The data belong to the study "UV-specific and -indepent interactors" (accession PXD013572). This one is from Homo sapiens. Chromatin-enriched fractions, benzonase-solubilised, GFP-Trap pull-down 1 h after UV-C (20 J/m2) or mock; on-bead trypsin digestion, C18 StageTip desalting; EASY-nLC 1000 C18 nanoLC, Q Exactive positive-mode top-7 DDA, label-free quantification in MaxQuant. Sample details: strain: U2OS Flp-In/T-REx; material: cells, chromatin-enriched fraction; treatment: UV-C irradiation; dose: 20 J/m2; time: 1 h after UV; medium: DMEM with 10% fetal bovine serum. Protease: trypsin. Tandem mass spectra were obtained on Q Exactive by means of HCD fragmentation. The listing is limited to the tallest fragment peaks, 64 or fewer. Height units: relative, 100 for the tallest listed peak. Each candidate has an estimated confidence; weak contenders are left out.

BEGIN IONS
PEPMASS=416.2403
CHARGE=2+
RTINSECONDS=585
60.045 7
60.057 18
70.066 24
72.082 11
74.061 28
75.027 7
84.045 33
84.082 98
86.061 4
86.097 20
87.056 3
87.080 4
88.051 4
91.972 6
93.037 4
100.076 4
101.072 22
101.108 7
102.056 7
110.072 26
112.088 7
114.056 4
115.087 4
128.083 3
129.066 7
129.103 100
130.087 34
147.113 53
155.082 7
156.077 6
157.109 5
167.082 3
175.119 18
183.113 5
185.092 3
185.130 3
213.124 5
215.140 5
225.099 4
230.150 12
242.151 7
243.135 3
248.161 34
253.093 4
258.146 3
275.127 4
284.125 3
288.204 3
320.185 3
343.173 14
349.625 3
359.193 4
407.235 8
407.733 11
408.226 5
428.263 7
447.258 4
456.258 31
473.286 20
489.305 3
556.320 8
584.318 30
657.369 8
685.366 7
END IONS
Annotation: 147.113 = y1 | 248.161 = y2 | 489.305 = y4 | 343.173 = b3 | 456.258 = b4 | 584.318 = b5 | 685.366 = b6 | 129.103 = y1-H2O | 130.087 = y1-NH3 | 230.150 = y2-H2O | 359.193 = y3-NH3 | 428.263 = a4 | 556.320 = a5 | 657.369 = a6 | 407.235 = prec-H2O++ | 74.061 = imm. T | 84.045 = imm. E-H2O | 84.082 = imm. K-NH3 | 86.097 = imm. L/I | 101.072 = imm. Q | 101.108 = imm. K | 102.056 = imm. E | 112.088 = imm. R-NH3
Sequence: RGELQTK
Reliability: fairly high, 95%
Matched intensity: 68%
Backbone bonds with an ion: 4 of 6
From protein: Zinc finger CCCH domain-containing protein 11A (ZC3H11A, O75152)
Organism: Homo sapiens
Residues whose order the peaks leave open: R1-E3